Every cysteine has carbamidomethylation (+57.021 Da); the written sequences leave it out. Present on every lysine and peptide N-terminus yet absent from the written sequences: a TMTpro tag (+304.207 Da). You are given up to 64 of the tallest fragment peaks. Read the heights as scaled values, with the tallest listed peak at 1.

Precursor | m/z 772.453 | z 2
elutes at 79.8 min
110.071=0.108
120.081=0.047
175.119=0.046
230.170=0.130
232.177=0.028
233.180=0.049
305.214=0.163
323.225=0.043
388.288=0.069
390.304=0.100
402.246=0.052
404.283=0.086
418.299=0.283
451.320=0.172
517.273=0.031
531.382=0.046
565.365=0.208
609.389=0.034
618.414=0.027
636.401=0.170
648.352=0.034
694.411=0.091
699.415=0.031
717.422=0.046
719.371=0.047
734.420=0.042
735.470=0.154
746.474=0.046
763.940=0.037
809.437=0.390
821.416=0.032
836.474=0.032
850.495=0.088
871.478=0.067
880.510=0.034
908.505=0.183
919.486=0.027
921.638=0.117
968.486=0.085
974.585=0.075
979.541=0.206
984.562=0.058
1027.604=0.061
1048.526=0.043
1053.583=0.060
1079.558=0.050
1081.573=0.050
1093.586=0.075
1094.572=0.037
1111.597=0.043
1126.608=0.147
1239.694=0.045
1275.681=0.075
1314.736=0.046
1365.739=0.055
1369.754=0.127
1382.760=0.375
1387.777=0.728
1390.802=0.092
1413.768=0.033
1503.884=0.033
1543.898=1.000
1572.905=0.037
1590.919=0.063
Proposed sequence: LFEDVANK
Est. probability: 99%
Backbone bonds with an ion: 7 of 7; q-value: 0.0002; Observed mass: 1542.891 Da; Order not shown by the fragments: none
Peak assignments: immonium F 120.081 | cleaved tag 305.214 | a1 390.304 | b1 418.299 | y1 451.320 | b2 565.365 | y3 636.401 | b3 694.411 | y4 735.470 | precursor-17^2 763.940 | b4 809.437 | y5 850.495 | a5 880.510 | b5 908.505 | b6 979.541 | b7 1093.586 | y7 1126.608 | precursor 1543.898

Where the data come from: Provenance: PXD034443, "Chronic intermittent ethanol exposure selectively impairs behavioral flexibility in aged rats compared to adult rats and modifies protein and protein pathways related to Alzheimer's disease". The sample derives from Rattus norvegicus. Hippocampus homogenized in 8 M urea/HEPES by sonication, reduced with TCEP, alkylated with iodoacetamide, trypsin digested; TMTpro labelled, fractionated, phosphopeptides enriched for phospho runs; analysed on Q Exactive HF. Recorded for this sample: material: hippocampus; time: young adult (8 weeks old at start); tmt mix: ethanol gavage and water gavage rats; fraction: 6. Protease for the digest: trypsin. The instrument in this experiment was Q Exactive HF.